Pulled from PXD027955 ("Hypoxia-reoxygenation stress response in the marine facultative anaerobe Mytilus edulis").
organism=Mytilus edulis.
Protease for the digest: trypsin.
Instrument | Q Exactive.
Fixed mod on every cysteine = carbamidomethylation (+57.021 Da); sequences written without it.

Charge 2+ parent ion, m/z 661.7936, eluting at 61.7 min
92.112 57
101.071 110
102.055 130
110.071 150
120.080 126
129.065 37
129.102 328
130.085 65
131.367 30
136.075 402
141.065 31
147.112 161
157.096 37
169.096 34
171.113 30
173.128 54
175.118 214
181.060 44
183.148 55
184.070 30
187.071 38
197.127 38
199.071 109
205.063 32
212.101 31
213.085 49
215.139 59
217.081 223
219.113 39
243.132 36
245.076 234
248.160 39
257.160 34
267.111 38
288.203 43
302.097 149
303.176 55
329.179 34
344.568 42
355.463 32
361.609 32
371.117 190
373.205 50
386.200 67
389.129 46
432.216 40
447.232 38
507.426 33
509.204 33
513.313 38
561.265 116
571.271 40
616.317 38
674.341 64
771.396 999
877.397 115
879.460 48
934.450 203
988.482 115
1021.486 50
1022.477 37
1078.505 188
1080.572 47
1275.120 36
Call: DEGSYPLEEQR
Chance of being right: 99%
Could also be: none in contention
Molecular formula: C55H83N15O23
Monoisotopic mass: 1321.5786 Da
Bond coverage: 9 of 10
Protein's organism: Mytilus edulis
Measured neutral mass: 1321.573 Da
Residues whose order the peaks leave open: D1-E2
Interpreted peaks: Q immonium = 101.07 | E immonium = 102.06 | Y immonium = 136.08 | y1 = 175.12 | EG internal = 187.07 | LE-CO internal = 215.14 | a2 = 217.08 | LE internal = 243.13 | b2 = 245.08 | b3 = 302.10 | y2 = 303.18 | b4-H2O = 371.12 | y6++ = 386.20 | b4 = 389.13 | y3 = 432.22 | y4 = 561.27 | y5 = 674.34 | y6 = 771.40 | y7 = 934.45 | y8 = 1021.49 | y9 = 1078.51